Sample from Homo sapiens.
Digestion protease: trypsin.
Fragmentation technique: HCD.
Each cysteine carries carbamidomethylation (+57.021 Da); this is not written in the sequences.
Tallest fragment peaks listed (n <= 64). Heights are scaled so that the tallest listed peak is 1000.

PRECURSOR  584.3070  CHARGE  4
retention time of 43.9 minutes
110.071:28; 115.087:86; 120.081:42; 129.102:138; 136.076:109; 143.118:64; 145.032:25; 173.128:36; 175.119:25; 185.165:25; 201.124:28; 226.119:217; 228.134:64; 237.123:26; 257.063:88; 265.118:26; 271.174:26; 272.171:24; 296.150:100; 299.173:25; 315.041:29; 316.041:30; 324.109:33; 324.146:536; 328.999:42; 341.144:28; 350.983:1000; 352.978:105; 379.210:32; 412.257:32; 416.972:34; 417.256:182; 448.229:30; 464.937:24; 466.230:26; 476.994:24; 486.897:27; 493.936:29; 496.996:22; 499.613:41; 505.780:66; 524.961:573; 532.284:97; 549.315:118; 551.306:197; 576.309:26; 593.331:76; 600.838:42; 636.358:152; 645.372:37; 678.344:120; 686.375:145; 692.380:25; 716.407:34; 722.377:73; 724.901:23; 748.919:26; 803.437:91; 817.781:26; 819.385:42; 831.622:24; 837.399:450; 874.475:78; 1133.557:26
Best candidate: KTVTYEDPQAVGGLASALDNRK as its M+1 isotope
Confidence: fairly high
Chemical formula: C100H165N29O35 | Calculated monoisotopic mass: 2332.2023 Da | Share of listed intensity explained: 34% | Bond coverage: 12 of 21 | Source protein: TOM1-like protein 2 (TOM1L2, Q6ZVM7) | Species: Homo sapiens | Order not fixed by the main ion series: K1-Y5, P8-Q9, G12-L14, N20-K22
Assignments:
- y1-H2O, 129.102
- Imm-Y, 136.076
- int AVG, 228.134
- int QAV, 299.173
- int DPQ, 341.144
- b4-H2O, 412.257
- y3, 417.256
- y15³⁺, 499.613
- y4, 532.284
- y11²⁺, 551.306
- b5-NH3, 576.309
- b5, 593.331
- y12²⁺, 600.838
- y13²⁺, 636.358
- y5, 645.372
- y6, 716.407
- b6, 722.377
- y15²⁺, 748.919
- y7, 803.437
- b7-H2O, 819.385
- b7, 837.399
- y8, 874.475
- b10, 1133.557